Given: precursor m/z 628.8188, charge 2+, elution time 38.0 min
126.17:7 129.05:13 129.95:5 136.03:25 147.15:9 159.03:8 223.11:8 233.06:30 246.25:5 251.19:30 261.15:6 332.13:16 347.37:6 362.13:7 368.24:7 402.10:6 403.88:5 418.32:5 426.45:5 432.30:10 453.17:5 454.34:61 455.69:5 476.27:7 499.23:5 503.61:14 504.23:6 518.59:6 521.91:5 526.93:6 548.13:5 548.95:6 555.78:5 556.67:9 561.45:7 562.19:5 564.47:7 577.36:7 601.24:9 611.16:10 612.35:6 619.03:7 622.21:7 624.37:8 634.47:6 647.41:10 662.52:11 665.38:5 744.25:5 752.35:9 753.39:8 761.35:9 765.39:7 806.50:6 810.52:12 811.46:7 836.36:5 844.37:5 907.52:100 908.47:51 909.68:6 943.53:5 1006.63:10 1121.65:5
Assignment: YSVPYSQWVK (confidence 99%)
Modified residues: none
Chemical formula: C61H85N13O16
Calculated monoisotopic mass: 1255.6237 Da
Intensity explained: 52%
From protein: 4-hydroxythreonine-4-phosphate dehydrogenase (Ccel_2603, B8I6T9)
Position in protein: 326-335
Precursor neutral mass: 1255.623 Da
Residues the ladder does not order: Y1-S2, S6-Q7
Peak labels: 129.05 is y1-H2O, 147.15 is y1, 223.11 is a2, 233.06 is b2-H2O, 246.25 is y2, 251.19 is b2, 332.13 is b3-H2O, 432.30 is y3, 454.34 is y7++, 647.41 is y5, 810.52 is y6, 811.46 is y6 iso1, 907.52 is y7, 908.47 is y7 iso1, 1006.63 is y8

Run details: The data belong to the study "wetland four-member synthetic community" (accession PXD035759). The sample: organism: Ruminiclostridium cellulolyticum + Desulfovibrio vulgaris + Methanospirillum hungatei + Methanosaeta concilii; strain: H10 + Hildenborough + JF-1 + GP6; material: cells (quad-culture cell pellet); medium: modified VM medium with 10 g/L cellulose. Proteolysis was carried out with trypsin. The instrument was LTQ Orbitrap Elite, and the fragmentation method was HCD. Fragments were measured at unit resolution, so match them within 0.5 m/z.